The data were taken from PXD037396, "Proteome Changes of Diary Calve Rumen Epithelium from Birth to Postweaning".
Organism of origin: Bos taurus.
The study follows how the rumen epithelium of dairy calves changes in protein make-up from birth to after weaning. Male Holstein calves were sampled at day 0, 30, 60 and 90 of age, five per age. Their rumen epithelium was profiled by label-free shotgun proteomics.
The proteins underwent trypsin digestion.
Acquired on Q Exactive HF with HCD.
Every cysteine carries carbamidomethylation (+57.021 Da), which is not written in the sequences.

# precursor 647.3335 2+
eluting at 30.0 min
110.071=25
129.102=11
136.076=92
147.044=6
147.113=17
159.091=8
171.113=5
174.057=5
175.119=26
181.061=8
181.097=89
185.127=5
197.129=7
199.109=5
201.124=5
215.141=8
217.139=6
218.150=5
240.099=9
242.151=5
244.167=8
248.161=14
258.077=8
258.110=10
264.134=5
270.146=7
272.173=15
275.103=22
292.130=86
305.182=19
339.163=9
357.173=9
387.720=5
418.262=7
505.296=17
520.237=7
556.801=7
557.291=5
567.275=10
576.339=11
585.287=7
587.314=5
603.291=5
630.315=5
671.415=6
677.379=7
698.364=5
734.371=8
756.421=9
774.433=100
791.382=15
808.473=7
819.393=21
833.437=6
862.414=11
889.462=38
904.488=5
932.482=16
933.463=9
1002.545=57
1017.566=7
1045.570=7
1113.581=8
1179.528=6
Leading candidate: YQLDPTASISAK
Est. probability: 99%
Competing matches: none close
Modifications: none | Precursor mass error: -6.8 ppm | Share of listed intensity explained: 66% | Cleavages seen: 10 of 11 | Observed mass: 1292.652 Da | Order not shown by the fragments: Y1-Q2
Peak annotations:
110.071=25 <n/a>
129.102=11 <y1-H2O>
136.076=92 <imm(Y)>
147.044=6 <n/a>
147.113=17 <y1>
159.091=8 <n/a>
171.113=5 <int PT-CO>
174.057=5 <n/a>
175.119=26 <n/a>
181.061=8 <n/a>
181.097=89 <int PT-H2O>
185.127=5 <n/a>
197.129=7 <n/a>
199.109=5 <int PT>
201.124=5 <y2-NH3>
215.141=8 <n/a>
217.139=6 <n/a>
218.150=5 <y2>
240.099=9 <n/a>
242.151=5 <int QL>
244.167=8 <n/a>
248.161=14 <n/a>
258.077=8 <n/a>
258.110=10 <n/a>
264.134=5 <a2>
270.146=7 <int PTA>
272.173=15 <n/a>
275.103=22 <b2-NH3>
292.130=86 <b2>
305.182=19 <y3>
339.163=9 <n/a>
357.173=9 <int QLD>
387.720=5 <y8++>
418.262=7 <y4>
505.296=17 <y5>
520.237=7 <b4>
556.801=7 <y11-H2O++>
557.291=5 <y11-NH3++>
567.275=10 <n/a>
576.339=11 <y6>
585.287=7 <n/a>
587.314=5 <n/a>
603.291=5 <n/a>
630.315=5 <n/a>
671.415=6 <n/a>
677.379=7 <y7>
698.364=5 <n/a>
734.371=8 <n/a>
756.421=9 <y8-H2O>
774.433=100 <y8>
791.382=15 <n/a>
808.473=7 <n/a>
819.393=21 <n/a>
833.437=6 <n/a>
862.414=11 <n/a>
889.462=38 <y9>
904.488=5 <n/a>
932.482=16 <n/a>
933.463=9 <n/a>
1002.545=57 <y10>
1017.566=7 <n/a>
1045.570=7 <n/a>
1113.581=8 <y11-NH3>
1179.528=6 <n/a>